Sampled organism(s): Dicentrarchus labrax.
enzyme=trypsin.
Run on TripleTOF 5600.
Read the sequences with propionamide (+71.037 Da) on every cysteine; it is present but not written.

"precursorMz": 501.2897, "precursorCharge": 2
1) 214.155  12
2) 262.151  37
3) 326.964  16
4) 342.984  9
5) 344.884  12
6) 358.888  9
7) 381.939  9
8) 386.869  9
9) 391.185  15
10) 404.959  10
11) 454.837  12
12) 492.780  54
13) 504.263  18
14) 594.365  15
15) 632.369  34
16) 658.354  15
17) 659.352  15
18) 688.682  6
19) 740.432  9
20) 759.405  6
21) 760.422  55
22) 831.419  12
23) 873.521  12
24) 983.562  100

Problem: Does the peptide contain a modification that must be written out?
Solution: Nope.

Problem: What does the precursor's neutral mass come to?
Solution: Multiplying (m/z − 1.00728) by 2 gives a neutral mass of 1000.565 Da.

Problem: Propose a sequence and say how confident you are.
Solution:
1) QLQKLESR | very high

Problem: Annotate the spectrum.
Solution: a2 = 214.16; y2 = 262.15; p-NH3++ = 492.78; b5-NH3 = 594.37; y5 = 632.37; b6 = 740.43; y6 = 760.42; y7 = 873.52

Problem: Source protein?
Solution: Myosin-7B (LOC127361202, A0A8P4GME8), residues 1817 to 1824 (other genes whose proteins hold it: 24).

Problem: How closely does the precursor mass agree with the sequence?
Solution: Compared with the calculated m/z (501.2905), the error amounts to -1.7 ppm.